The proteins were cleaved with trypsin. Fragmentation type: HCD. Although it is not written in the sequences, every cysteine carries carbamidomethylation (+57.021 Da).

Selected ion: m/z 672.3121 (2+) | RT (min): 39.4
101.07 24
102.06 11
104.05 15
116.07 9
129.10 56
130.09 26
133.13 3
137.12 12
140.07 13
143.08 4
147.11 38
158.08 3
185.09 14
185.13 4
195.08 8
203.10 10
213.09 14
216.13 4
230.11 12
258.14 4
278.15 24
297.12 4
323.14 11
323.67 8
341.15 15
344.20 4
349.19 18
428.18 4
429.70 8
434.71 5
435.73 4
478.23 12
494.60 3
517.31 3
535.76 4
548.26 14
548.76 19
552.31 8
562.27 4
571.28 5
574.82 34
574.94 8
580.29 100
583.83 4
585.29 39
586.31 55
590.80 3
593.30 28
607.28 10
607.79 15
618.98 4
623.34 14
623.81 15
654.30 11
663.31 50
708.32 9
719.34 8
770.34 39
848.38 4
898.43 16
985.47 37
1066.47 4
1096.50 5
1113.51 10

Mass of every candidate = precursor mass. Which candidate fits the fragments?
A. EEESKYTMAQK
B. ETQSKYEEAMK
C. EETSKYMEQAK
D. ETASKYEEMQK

The answer is B, ETQSKYEEAMK.

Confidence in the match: 99%
Identified fragments: 147.11 -> y1 +K; 278.15 -> y2 +M; 349.19 -> y3 +A; 478.23 -> y4 +E; 607.28 -> y5 +E; 770.34 -> y6 +Y; 898.43 -> y7 +K; 985.47 -> y8 +S; 1113.51 -> y9 +Q; 607.79 -> y10(2+) +T; 1066.47 -> b9; 129.10 -> y1-H2O; 130.09 -> y1-NH3; 1096.50 -> y9-NH3; 548.26 -> y9-H2O(2+); 548.76 -> y9-NH3(2+); 213.09 -> b2-H2O; 341.15 -> b3-H2O; 428.18 -> b4-H2O; 719.34 -> b6-H2O; 848.38 -> b7-H2O; 102.06 -> a1; 203.10 -> a2; 663.31 -> parent-H2O(2+); 216.13 -> SK internal; 230.11 -> TQ internal; 344.20 -> QSK internal; 101.07 -> immonium Q; 104.05 -> immonium M